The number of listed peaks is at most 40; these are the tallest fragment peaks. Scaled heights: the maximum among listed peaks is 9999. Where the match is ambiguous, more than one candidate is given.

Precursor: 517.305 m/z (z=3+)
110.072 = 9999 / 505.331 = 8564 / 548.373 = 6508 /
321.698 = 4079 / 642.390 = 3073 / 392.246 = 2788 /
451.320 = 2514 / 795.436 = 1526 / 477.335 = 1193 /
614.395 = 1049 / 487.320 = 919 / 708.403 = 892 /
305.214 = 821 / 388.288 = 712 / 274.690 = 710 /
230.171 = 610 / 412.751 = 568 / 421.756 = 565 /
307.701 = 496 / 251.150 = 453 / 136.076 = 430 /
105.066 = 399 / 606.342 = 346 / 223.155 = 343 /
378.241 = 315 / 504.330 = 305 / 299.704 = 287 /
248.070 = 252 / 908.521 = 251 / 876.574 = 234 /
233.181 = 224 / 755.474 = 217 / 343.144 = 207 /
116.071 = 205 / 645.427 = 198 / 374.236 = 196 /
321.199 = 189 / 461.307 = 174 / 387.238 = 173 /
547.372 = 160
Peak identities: 110.072 -> H immonium; 223.155 -> internal IH-28; 248.070 -> internal SC[Carbamidomethyl]; 251.150 -> internal IH; 274.690 -> y2^2; 305.214 -> cleaved tag; 321.698 -> b3^2; 378.241 -> b4^2; 392.246 -> b1; 412.751 -> b5-18^2; 421.756 -> b5^2; 451.320 -> y1; 477.335 -> a2; 487.320 -> b2-18; 505.331 -> b2; 548.373 -> y2; 614.395 -> a3; 642.390 -> b3; 708.403 -> y3; 755.474 -> b4; 795.436 -> y4; 908.521 -> y5
Rank 1: [TMTpro]-SIHISC[Carbamidomethyl]PK[TMTpro]
Certainty: confident, 99%
Close rivals: none close
Modifications: a TMTpro tag on the N-terminus, carbamidomethylation on C6 and a TMTpro tag on K8
Formula: C56[13C]14H118N14[15N]4O18S
Calculated monoisotopic mass: 1548.8943 Da
Intensity explained: 90%
Cleavages seen: 7 of 7
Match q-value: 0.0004
Protein match: Proteasomal ATPase-associated factor 1 (PAAF1, Q9BRP4)
Location: 66-73
Residues whose order the peaks leave open: none

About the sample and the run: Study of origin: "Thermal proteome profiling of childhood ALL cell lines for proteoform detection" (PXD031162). Sample organism: Homo sapiens. Sample conditions: material: cells; health: childhood B cell precursor acute lymphoblastic leukemia; extract: soluble protein after heat treatment; fraction: 56. Digestion was done with trypsin. Run on Q Exactive HF, fragmented with HCD.